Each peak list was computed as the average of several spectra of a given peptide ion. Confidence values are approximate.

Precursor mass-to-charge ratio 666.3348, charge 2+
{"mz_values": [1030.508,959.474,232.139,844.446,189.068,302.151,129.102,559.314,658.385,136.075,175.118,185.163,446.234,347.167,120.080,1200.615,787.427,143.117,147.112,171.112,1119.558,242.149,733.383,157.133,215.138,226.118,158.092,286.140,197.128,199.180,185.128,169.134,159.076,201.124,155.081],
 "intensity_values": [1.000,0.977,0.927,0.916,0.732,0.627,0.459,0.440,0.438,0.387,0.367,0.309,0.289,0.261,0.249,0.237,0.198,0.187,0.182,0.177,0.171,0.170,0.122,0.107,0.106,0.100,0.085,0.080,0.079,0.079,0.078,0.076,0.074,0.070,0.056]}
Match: MGLADGEVLVDGR
Confidence: confident, 99%
Other possibilities: nothing close
Modified residues: none | Elemental formula: C55H94N16O20S | Bond coverage: 12 of 12 | From protein: 3-hydroxydecanoyl-[acyl-carrier-protein] dehydratase (fabA, P0A6Q3) | Position in protein: 141-153 | Organism: Escherichia coli | Order not fixed by the main ion series: none
Peaks accounted for: 175.118 [y1], 232.139 [y2], 347.167 [y3], 446.234 [y4], 559.314 [y5], 658.385 [y6], 787.427 [y7], 844.446 [y8], 959.474 [y9], 1030.508 [y10], 1200.615 [y12], 189.068 [b2], 302.151 [b3], 158.092 [y1-NH3], 143.117 [int. GL-CO], 157.133 [int. LA-CO], 171.112 [int. GL], 185.128 [int. LA], 242.149 [int. GLA], 286.140 [int. GEV]

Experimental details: organism=Escherichia coli. MS/MS fragmentation: HCD.